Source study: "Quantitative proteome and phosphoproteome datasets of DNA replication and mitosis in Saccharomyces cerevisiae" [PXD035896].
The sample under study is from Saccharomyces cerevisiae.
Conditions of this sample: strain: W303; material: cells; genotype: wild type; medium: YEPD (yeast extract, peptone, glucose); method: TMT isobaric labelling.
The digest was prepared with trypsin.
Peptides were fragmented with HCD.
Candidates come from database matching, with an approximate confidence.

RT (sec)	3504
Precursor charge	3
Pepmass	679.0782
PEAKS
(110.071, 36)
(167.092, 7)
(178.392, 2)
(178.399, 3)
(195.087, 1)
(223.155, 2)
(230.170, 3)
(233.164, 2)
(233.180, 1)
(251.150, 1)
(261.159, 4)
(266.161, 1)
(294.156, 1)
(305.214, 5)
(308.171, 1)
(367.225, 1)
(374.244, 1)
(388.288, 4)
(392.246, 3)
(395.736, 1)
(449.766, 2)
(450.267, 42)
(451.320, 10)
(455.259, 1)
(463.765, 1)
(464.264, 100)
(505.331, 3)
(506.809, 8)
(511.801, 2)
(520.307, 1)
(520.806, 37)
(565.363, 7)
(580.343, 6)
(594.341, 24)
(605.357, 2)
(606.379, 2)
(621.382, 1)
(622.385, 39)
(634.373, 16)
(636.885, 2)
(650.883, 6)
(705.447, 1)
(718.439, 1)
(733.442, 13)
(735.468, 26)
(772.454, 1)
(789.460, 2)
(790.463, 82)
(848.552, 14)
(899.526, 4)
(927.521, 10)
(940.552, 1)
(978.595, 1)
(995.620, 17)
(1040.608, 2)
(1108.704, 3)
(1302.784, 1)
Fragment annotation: {"b6++": 464.264, "b5": 790.463, "y3": 622.385, "b7++": 520.806, "imm H": 110.071, "y4": 735.468, "b8++": 594.341, "y6": 995.620, "b3": 634.373, "y5": 848.552, "b4": 733.442, "y1": 451.320, "b6": 927.521, "y2": 565.363, "internal GH-CO": 167.092, "b9++": 650.883, "intact tag": 305.214, "internal IF": 261.159, "a6": 899.526, "y7": 1108.704, "b2": 505.331, "b1": 392.246, "internal IF-CO": 233.164, "a3": 606.379, "internal HI-CO": 223.155, "y3-NH3": 605.357, "b7": 1040.608, "b7-H2O++": 511.801, "internal GH": 195.087, "a4": 705.447, "y4-NH3": 718.439, "b5-H2O": 772.454, "internal IFL": 374.244, "b6-H2O++": 455.259, "y6-NH3": 978.595, "internal VGH": 294.156, "internal HI": 251.150, "internal GHI": 308.171, "y9": 1302.784}
ID: [TMTpro]-SIEVGHIFLLGNK[TMTpro]
Confidence: 99%
Other candidates: -
Chemical formula: C82[13C]14H157N19[15N]4O24 | Backbone bonds with an ion: 12 of 12 | Taxon: Saccharomyces cerevisiae | Order not shown by the fragments: none